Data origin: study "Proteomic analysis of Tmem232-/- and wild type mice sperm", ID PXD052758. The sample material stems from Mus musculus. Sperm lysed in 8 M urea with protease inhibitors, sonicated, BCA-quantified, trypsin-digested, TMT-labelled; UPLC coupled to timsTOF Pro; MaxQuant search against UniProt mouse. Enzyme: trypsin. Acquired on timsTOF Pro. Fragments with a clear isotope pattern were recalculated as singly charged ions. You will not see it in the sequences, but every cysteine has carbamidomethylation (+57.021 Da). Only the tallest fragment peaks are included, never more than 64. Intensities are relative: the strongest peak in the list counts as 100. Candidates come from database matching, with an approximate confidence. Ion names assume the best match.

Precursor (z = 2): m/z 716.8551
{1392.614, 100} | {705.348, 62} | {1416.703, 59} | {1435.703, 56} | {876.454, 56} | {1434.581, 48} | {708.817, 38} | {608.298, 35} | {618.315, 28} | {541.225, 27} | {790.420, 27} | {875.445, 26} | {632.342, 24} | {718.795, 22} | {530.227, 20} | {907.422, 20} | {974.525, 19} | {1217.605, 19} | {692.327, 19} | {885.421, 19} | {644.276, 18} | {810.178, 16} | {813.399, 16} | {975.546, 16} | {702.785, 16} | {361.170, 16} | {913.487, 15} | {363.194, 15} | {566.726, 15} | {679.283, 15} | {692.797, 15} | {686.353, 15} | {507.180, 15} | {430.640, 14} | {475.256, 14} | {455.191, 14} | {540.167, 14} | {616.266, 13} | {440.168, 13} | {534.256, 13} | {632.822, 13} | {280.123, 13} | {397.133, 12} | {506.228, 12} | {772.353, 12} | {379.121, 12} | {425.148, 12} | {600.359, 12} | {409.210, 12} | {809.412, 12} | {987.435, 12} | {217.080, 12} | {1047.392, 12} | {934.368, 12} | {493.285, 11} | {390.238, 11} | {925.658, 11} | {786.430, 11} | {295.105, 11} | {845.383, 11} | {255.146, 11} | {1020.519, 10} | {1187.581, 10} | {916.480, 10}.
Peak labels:
  541.225 b5-NH3
  618.315 y5
  705.348 y6
  875.445 y8
  974.525 y9
  1217.605 y11
Best candidate: QSENVGLSSELNR - good
PTMs: none; Error: +0.2 ppm; Bond coverage: 5 of 12; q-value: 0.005; Organism: Mus musculus; Order not shown by the fragments: Q1-S2, E3-N4, G6-L7, S9-R13